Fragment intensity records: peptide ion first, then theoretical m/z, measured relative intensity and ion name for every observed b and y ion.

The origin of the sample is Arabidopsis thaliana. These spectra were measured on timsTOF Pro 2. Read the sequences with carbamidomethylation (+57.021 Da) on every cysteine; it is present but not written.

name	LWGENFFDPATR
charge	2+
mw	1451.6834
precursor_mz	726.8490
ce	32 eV
# M/Z;intensity;ion
444.257;78;y4
486.235;44;b4
559.283;100;y5
706.352;50;y6
747.346;62;b6
853.420;15;y7
967.463;38;y8
1096.506;73;y9
1153.527;43;y10
END

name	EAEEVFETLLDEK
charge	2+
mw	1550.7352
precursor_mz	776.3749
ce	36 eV
# M/Z;intensity;ion
391.182;100;y3
459.172;72;b4
617.350;32;y5
718.398;78;y6
847.441;67;y7
994.509;71;y8
END

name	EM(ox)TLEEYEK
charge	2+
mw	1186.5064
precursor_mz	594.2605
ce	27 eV
# M/Z;intensity;ion
439.219;18;y3
568.261;59;y4
697.304;96;y5
810.388;32;y6
911.436;100;y7
1058.471;46;y8
END

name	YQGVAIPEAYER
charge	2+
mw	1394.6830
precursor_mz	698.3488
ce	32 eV
# M/Z;intensity;ion
304.162;82;y2
519.256;100;b5
538.262;86;y4
632.340;46;b6
764.357;68;y6
948.479;91;y8
1047.547;53;y9
1104.568;42;y10
END

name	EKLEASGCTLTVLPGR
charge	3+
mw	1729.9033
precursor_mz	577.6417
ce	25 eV
# M/Z;intensity;ion
329.193;29;y3
438.200;74;b8(2+)
442.277;63;y4
541.346;40;y5
595.790;53;b11(2+)
642.393;100;y6
755.477;43;y7
856.525;41;y8
875.393;38;b8
976.440;25;b9
1089.525;45;b10
END

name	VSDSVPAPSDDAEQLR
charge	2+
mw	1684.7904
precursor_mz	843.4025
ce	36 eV
# M/Z;intensity;ion
389.167;100;b4
488.235;79;b5
585.288;77;b6
731.368;39;y6
1030.480;55;y9
1198.570;55;y11
END

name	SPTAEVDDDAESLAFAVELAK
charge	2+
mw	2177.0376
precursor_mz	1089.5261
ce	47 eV
# M/Z;intensity;ion
460.277;42;y4
486.219;45;b5
585.288;66;b6
630.382;100;y6
815.342;29;b8
848.488;26;y8
930.369;23;b9
1048.604;16;y10
1130.448;48;b11
1177.646;19;y11
1217.480;10;b12
1478.737;25;y14
1593.764;27;y15
END

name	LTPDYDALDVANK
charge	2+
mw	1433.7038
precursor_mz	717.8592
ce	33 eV
# M/Z;intensity;ion
431.261;87;y4
659.372;8;y6
730.409;56;y7
845.436;100;y8
1008.500;22;y9
1123.527;93;y10
1174.563;16;b11
1220.579;79;y11
END

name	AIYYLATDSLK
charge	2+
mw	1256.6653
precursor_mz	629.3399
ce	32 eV
# M/Z;intensity;ion
348.192;100;b3
462.256;46;y4
634.341;77;y6
747.425;59;y7
910.488;50;y8
1073.551;43;y9
END

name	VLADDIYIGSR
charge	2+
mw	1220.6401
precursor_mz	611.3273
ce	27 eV
# M/Z;intensity;ion
213.160;69;b2
399.224;53;b4
432.257;39;y4
514.251;100;b5
595.320;21;y5
627.335;62;b6
708.404;54;y6
823.431;31;y7
938.458;73;y8
1009.495;56;y9
1122.579;42;y10
END

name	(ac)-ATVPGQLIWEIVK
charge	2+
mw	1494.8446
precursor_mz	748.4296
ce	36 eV
# M/Z;intensity;ion
488.308;71;y4
674.387;100;y5
787.471;54;y6
900.555;77;y7
1028.614;91;y8
1085.635;90;y9
1182.688;57;y10
1281.757;61;y11
END

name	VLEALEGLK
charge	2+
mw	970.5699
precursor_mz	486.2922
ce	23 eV
# M/Z;intensity;ion
446.261;40;y4
559.345;44;y5
630.382;30;y6
759.425;100;y7
872.509;51;y8
END

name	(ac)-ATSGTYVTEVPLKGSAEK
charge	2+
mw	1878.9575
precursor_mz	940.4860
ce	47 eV
# M/Z;intensity;ion
302.135;41;b3
347.193;38;y3
460.204;89;b5
491.246;58;y5
619.341;67;y6
623.267;44;b6
722.336;17;b7
732.425;51;y7
823.383;28;b8
829.478;100;y8
928.546;54;y9
1057.589;26;y10
1158.636;72;y11
1257.705;32;y12
1521.816;60;y14
END